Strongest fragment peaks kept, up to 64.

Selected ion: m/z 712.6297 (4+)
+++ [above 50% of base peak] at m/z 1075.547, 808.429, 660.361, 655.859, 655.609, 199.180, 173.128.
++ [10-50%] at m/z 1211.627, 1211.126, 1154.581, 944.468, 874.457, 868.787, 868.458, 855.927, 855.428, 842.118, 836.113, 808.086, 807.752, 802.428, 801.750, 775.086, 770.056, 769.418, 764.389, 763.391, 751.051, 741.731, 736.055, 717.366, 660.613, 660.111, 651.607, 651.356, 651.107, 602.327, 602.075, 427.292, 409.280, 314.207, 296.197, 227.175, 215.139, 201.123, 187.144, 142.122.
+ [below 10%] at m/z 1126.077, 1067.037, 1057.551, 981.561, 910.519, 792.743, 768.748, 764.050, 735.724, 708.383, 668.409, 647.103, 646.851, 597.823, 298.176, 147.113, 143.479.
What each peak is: y1 +K at 147.113 | y7 at 910.519 | y8 +A at 981.561 | y14(2+) at 855.428 | y17(2+) +PTK(+114.03) at 1075.547 | y17(3+) at 717.366 | y18(2+) +T at 1126.077 | y18(3+) at 751.051 | y19(2+) +G at 1154.581 | y19(3+) at 770.056 | y20(2+) +L at 1211.126 | y20(3+) at 807.752 | y22(3+) +SI at 874.457 | b2 +II at 227.175 | b3 +S at 314.207 | b4 +I at 427.292 | y17-17(2+) at 1067.037 | b3-18 at 296.197 | b4-18 at 409.280 | a2 at 199.180 | precursor-17(4+) at 708.383 | y20(3+) iso1 at 808.086 | y14(2+) iso1 at 855.927 | y20(2+) iso1 at 1211.627
Match: IISILGTPTK(+114.03)LENEQDAYSRPLFK
Confidence: 35%
Measured neutral mass: 2846.490 Da

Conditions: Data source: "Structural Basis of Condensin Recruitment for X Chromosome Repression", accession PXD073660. The origin of the sample is Caenorhabditis elegans. Sample conditions: treatment: BS3 cross-linking; dose: 0.5 mM BS3; extract: in-gel trypsin digest of cross-linked bands. Enzymatic digestion was performed using trypsin. Instrument | Orbitrap Ascend.